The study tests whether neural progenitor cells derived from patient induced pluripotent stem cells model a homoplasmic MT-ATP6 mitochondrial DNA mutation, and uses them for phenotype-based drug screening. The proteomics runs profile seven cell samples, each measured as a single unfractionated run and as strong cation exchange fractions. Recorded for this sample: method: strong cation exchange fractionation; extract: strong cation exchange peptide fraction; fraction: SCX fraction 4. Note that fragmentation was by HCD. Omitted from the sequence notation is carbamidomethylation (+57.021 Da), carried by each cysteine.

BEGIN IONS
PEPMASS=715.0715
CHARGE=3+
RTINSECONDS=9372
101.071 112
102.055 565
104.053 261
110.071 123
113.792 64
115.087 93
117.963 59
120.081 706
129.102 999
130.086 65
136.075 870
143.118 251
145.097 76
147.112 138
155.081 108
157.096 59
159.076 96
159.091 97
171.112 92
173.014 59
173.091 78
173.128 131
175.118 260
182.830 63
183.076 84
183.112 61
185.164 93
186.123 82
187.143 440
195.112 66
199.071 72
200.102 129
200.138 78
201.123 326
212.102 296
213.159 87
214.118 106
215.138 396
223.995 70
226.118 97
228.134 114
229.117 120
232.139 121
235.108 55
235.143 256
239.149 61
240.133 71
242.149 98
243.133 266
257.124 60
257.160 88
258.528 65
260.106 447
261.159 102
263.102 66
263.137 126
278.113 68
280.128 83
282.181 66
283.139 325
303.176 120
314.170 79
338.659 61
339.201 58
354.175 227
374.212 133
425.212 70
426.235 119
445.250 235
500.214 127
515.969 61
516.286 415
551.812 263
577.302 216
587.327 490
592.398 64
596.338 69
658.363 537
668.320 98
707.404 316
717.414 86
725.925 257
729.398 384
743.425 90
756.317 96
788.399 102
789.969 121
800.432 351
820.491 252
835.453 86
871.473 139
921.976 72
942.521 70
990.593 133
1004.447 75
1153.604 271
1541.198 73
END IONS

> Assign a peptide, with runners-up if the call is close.
AVPGALSPLAIPNAAAAAAAAAAGR, confident, 98%

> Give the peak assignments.
175.118 [y1], 232.139 [y2], 303.176 [y3], 374.212 [y4], 445.250 [y5], 516.286 [y6], 587.327 [y7], 658.363 [y8], 729.398 [y9], 800.432 [y10], 871.473 [y11], 1153.604 [y14], 577.302 [y14++], 171.112 [b2], 596.338 [b7], 990.593 [b11], 143.118 [a2], 200.102 [int AAG], 214.118 [int AAA], 226.118 [int PGA], 242.149 [int GAL], 257.124 [int NAA], 282.181 [int PLA], 283.139 [int PNA], 339.201 [int PGAL], 354.175 [int PNAA], 425.212 [int PNAAA], 426.235 [int PGALS]